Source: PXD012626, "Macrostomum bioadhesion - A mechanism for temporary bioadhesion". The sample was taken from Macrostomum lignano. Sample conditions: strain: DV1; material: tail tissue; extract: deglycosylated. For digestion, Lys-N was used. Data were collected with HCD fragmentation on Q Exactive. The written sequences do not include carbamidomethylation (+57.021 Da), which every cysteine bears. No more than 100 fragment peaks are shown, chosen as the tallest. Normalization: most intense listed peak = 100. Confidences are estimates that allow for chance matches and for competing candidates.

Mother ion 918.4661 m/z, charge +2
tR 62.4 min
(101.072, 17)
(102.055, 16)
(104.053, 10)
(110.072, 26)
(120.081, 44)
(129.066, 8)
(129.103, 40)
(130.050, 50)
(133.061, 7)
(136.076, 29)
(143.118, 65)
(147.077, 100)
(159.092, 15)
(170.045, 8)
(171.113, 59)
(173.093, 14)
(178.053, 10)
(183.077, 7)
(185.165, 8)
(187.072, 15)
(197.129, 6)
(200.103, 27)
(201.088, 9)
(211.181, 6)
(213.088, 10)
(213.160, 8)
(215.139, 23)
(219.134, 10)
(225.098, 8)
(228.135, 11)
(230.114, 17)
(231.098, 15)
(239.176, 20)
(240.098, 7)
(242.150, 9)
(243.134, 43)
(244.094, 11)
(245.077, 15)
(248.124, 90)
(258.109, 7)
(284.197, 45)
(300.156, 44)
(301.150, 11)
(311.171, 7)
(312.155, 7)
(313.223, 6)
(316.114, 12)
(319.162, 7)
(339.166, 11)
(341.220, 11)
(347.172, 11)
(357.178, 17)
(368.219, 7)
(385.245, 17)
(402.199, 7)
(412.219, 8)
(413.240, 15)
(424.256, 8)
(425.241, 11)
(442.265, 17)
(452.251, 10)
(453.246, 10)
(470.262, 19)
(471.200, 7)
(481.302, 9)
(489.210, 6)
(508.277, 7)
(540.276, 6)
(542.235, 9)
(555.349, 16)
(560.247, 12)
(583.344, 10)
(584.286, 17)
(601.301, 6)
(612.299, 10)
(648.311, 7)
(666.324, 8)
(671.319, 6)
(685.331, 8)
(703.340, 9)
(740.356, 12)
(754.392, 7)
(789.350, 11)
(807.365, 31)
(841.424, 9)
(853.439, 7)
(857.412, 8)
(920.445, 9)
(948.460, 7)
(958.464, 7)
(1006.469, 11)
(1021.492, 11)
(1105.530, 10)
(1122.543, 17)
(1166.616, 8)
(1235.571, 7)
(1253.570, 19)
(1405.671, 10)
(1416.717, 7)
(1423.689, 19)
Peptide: GILEGLMTTIHSYTATQ, probability 0.99
Modified residues: none | Chemical formula: C80H130N20O27S | Monoisotopic mass: 1834.9135 Da | Intensity explained: 62% | Cleavages seen: 14 of 16 | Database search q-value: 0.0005 | Observed mass: 1834.918 Da | Peptide ends: one end was not made by the enzyme
Explained peaks:
immonium Q	101.072
immonium E	102.055
immonium M	104.053
immonium H	110.072
y1-H2O	129.066
y1-NH3	130.050
immonium Y	136.076
a2	143.118
y1	147.077
b2	171.113
internal TA	173.093
internal EG	187.072
internal TI-H2O	197.129
internal TI	215.139
internal HS	225.098
y2-H2O	230.114
y2-NH3	231.098
internal LE	243.134
y2	248.124
b3	284.197
internal LEG	300.156
y3-H2O	301.150
y3	319.162
a4	385.245
y4-H2O	402.199
b4	413.240
a5	442.265
b5-H2O	452.251
internal TTIH	453.246
b5	470.262
internal HSYT	489.210
a6	555.349
b6	583.344
y13-H2O^2+	703.340
y7-H2O	789.350
y7	807.365
y8	920.445
y9	1021.492
y10	1122.543
b11	1166.616
y11-H2O	1235.571
y13-H2O	1405.671
b13	1416.717
y13	1423.689